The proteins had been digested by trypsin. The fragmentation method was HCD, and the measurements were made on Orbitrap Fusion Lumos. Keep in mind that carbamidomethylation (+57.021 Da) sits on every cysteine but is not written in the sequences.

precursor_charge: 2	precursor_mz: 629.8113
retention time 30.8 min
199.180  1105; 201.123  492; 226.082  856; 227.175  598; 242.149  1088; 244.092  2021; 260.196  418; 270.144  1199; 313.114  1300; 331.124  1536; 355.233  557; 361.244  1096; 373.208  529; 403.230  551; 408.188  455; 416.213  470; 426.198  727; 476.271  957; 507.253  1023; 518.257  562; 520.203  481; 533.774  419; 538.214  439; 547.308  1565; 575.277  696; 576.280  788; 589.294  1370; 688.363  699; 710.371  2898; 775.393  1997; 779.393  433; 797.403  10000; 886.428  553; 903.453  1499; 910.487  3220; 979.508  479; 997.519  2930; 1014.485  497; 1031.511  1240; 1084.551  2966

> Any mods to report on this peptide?
Modifications to report: none.

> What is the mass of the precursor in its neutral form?
Neutral mass = 2 × (m/z − 1.00728) = 1257.608 Da.

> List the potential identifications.
1. SSSSLSYADTIK (99%)

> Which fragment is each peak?
  201.123 internal SL
  244.092 b3-18
  260.196 y2
  331.124 b4-18
  361.244 y3
  476.271 y4
  533.774 y10-18^2
  547.308 y5
  710.371 y6
  779.393 y7-18
  797.403 y7
  910.487 y8
  979.508 y9-18
  997.519 y9
  1084.551 y10